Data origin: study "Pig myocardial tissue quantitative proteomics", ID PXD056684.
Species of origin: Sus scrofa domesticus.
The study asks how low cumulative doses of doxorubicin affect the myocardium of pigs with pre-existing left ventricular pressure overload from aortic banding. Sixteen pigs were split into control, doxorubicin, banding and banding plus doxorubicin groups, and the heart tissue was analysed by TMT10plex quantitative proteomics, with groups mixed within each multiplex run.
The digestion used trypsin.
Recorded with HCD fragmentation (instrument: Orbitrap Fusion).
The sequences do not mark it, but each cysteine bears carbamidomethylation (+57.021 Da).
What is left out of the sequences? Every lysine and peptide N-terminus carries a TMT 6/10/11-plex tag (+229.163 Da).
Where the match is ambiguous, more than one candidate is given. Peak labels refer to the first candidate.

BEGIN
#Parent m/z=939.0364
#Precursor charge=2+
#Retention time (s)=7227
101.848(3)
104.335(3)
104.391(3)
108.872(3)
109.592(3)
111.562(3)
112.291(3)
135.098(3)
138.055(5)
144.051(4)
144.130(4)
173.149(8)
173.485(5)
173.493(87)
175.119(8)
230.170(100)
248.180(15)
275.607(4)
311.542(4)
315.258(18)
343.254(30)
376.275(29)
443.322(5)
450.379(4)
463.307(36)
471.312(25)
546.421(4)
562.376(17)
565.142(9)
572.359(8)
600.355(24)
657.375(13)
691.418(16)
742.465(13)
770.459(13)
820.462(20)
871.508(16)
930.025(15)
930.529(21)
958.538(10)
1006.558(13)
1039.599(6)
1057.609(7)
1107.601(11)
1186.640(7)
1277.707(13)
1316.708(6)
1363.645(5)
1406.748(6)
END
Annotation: 230.170 is intact tag, 463.307 is y2+, 343.254 is b1+, 376.275 is y1+, 471.312 is b2+, 600.355 is b3+, 930.529 is prec-NH3++, 820.462 is y5+, 315.258 is a1+, 562.376 is y3+, 691.418 is y4+, 871.508 is b6+, 930.025 is prec-H2O++, 1006.558 is y7+, 742.465 is a5+, 657.375 is b4+, 770.459 is b5+, 1277.707 is y10+, 1107.601 is y8+, 958.538 is b7+, 572.359 is a3+, 1186.640 is b9+, 1057.609 is b8+, 1406.748 is y11+, 1039.599 is b8-H2O+
Best match: LQEGLTSVEEVSK (99%)
Modifications: only the fixed ones | Precursor error: +1.2 ppm | Share of listed intensity explained: 71% | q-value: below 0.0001 | Residues the ladder does not order: none